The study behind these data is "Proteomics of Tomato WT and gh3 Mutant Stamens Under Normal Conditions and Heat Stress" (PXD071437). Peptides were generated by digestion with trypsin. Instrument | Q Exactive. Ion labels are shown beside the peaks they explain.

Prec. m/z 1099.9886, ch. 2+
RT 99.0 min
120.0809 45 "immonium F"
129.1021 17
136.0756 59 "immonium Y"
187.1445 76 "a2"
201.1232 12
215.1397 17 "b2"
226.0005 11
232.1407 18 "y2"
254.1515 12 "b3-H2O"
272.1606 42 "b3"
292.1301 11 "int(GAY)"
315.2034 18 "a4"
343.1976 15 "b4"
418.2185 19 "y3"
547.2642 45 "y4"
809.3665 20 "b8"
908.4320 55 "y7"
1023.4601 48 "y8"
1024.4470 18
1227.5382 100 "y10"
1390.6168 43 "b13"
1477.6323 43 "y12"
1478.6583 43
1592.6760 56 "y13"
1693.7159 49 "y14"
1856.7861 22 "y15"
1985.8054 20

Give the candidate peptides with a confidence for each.
TIGAYTDSYGFDVFDEWGR (99%)

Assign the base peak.
Peak at m/z 1227.5382, assigned y10: the last 10 residues (GFDVFDEWGR), charge 1+.